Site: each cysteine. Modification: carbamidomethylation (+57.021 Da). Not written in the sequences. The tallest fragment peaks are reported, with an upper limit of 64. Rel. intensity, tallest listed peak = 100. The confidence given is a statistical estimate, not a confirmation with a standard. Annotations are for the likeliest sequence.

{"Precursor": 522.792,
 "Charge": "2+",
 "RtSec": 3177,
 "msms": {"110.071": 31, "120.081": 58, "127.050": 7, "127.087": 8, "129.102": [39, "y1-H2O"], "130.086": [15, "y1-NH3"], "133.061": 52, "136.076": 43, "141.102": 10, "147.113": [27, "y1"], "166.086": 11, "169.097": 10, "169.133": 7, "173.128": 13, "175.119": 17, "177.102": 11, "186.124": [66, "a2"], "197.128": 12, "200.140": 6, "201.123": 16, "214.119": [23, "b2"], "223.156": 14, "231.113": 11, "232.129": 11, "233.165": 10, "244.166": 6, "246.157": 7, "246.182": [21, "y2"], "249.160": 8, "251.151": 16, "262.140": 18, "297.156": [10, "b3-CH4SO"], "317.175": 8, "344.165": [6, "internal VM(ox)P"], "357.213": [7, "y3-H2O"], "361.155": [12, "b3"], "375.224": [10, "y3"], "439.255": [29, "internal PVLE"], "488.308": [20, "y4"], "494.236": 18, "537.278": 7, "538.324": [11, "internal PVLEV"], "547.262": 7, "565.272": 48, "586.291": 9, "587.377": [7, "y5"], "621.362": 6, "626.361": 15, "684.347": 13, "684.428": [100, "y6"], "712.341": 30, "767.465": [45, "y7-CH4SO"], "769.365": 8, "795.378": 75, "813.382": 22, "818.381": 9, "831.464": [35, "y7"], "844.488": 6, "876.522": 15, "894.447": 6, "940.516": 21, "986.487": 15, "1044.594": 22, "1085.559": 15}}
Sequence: NVM(ox)PVLEVK
Confidence: secure
Modified residues: oxidation on M3
Monoisotopic mass: 1043.5685 Da
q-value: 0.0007
Order taken from the database: N1-V2

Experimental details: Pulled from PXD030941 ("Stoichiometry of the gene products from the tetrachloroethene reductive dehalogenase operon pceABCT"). The enzyme used for digestion was trypsin. MS instrument: Orbitrap Exploris 480.